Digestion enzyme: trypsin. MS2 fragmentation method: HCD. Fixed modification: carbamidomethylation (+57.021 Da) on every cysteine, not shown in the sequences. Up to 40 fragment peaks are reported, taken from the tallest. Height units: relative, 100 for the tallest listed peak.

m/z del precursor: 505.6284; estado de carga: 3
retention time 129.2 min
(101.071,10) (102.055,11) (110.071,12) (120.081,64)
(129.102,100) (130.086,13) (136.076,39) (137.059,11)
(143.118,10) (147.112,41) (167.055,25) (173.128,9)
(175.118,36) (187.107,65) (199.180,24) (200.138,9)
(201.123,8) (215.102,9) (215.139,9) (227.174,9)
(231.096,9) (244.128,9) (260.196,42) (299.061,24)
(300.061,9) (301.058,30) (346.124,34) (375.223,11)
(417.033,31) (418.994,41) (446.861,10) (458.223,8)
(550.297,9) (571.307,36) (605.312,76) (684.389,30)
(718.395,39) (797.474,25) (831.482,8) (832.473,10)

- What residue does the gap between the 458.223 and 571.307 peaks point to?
  For a gap of 113.084, the match is leucine or isoleucine (L/I), with residue mass 113.084.

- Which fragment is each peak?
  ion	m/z
y1	147.112
y2	260.196
y3	375.223
y5	605.312
y6	718.395
y7	831.482
b2	215.102
b4	458.223
b5	571.307
b6	684.389
b7	797.474
y1-18	129.102
y1-17	130.086
a2	187.107
internal-IL-28	199.180
internal-IT	215.139
internal-IL	227.174
internal-TE	231.096
internal-DK	244.128
internal-TED	346.124
Imm-E	102.055

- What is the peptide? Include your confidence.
  DVDKILLITEDLK, 0.99

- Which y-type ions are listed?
  y1, y2, y3, y5, y6 and y7.

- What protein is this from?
  Peptidyl-prolyl cis-trans isomerase D (PPID, Q08752), residues 215 to 227.

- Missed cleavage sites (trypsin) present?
  Number missed: 1, directly after K4.